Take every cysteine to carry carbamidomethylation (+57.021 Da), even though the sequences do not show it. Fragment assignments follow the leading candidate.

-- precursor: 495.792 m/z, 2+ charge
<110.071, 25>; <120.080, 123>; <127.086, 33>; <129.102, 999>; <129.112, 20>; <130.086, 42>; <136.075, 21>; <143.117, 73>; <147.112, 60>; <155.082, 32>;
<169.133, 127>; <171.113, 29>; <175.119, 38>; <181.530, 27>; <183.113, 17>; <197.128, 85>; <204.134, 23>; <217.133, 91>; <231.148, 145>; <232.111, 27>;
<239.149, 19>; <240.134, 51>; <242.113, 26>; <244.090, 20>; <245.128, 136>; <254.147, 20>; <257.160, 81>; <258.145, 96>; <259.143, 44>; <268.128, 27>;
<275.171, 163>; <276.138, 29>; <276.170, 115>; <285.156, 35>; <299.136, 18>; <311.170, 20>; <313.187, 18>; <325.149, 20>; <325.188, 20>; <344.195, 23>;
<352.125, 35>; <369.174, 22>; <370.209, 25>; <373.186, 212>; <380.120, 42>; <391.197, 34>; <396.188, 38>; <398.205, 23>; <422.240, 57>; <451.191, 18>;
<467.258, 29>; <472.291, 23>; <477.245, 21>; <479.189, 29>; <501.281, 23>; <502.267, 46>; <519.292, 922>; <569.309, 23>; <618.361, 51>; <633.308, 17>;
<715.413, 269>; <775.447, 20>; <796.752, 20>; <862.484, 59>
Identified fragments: y1+ +K = 147.112, y2+ +Q = 275.171, y3+ +F = 422.240, y4+ +P = 519.292, y5+ +V = 618.361, y6+ +P = 715.413, y7+ +F = 862.484, b2+ +KF = 276.170, b4+ +PV = 472.291, y1-H2O+ = 129.102, y1-NH3+ = 130.086, y2-H2O+ = 257.160, y2-NH3+ = 258.145, y4-H2O+ = 501.281, y4-NH3+ = 502.267, b2-NH3+ = 259.143, int(PV-CO) = 169.133, int(PV) = 197.128, int(FP-CO) = 217.133, int(FP) = 245.128, int(FPV) = 344.195, int(PFQ) = 373.186, int(PVPFQ) = 569.309, imm F = 120.080
Proposed peptide: KFPVPFQK
How sure: high, 99%
Modified residues: none
Molecular formula: C50H75N11O10
Monoisotopic mass: 989.5698 Da
Bond coverage: 7 of 7
Residues whose order the peaks leave open: none

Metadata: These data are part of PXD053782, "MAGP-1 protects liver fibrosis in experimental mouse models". Taxon: Mus musculus. Digested with trypsin. Instrument used: LTQ Orbitrap Elite. Fragmentation used: HCD.